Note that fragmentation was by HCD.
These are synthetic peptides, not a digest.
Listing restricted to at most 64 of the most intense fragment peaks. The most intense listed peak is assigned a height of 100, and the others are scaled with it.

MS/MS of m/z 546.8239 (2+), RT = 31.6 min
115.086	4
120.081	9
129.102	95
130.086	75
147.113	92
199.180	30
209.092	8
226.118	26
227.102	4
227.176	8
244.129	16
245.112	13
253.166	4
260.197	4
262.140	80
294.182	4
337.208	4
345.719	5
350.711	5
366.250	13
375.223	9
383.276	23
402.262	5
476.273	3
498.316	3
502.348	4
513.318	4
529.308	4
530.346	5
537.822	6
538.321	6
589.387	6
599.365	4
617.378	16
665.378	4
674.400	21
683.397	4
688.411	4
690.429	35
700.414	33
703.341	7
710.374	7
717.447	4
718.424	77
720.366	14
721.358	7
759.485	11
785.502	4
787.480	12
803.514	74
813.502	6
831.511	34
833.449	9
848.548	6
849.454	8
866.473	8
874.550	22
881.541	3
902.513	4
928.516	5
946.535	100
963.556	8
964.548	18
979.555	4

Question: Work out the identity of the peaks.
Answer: Imm-F 120.08; y1-H2O 129.10; y1-NH3 130.09; y1 147.11; a2 199.18; b2 227.18; y2-H2O 244.13; y2-NH3 245.11; y2 262.14; b6-H2O(2+) 350.71; b3-NH3 366.25; y3 375.22; b3 383.28; y4 476.27; a4 502.35; b4-NH3 513.32; b4 530.35; precursor-H2O(2+) 537.82; precursor-H2O(2+) 13C 538.32; b5-H2O 599.37; b5 617.38; a6 690.43; b6-H2O 700.41; y6 710.37; b6 718.42; a7 803.51; b7-H2O 813.50; b7 831.51; y7-NH3 849.45; y7 866.47; b8-H2O 928.52; b8 946.54; y8 979.56

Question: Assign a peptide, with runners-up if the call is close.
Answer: LIRFSTLDK [99%]

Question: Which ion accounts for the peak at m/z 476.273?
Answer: For m/z 476.273, the assignment is y4: the last 4 residues (TLDK), charge 1+.

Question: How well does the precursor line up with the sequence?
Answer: Calc. m/z 546.8242, error -0.6 ppm.

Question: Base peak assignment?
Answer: Assignment for m/z 946.535: b8, i.e. the first 8 residues (LIRFSTLD), charge 1+.

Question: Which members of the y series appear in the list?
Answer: y1, y2, y3, y4, y6, y7 and y8.